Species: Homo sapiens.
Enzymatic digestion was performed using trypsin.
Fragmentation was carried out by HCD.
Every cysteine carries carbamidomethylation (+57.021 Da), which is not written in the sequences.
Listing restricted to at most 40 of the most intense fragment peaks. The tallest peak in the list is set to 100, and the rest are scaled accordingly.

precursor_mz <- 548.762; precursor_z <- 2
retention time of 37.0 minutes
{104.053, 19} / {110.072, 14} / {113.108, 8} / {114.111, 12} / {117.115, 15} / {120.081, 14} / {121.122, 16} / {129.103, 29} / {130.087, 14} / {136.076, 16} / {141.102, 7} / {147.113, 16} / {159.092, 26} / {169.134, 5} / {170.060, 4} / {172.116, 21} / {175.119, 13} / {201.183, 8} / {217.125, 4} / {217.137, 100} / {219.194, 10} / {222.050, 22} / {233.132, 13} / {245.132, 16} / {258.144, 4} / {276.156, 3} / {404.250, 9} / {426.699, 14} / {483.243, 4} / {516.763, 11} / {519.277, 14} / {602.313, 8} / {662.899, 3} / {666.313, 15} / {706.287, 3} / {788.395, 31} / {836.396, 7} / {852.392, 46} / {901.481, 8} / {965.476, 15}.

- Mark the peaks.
  147.113: y1 +K, 276.156: y2 +E, 404.250: y3 +K, 519.277: y4 +D, 666.313: y5 +M[Oxidation], 852.392: y6 +W, 426.699: y6 2+, 965.476: y7 +L, 483.243: y7 2+, 245.132: b2 +ML, 129.103: y1-H2O, 130.087: y1-NH3, 258.144: y2-H2O, 602.313: y5-CH4SO, 788.395: y6-CH4SO, 901.481: y7-CH4SO, 217.137: a2, 516.763: precursor-CH4SO 2+, 104.053: immonium M, 159.092: immonium W

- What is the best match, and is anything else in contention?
  * MLWM[Oxidation]DKEK (prob. 99%)

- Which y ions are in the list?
  y1, y2, y3, y4, y5, y6 and y7.

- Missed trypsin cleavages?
  n = 1; after K6.

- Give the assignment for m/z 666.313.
  That's y5 at m/z 666.313, in other words the last 5 residues (MDKEK), charge 1+.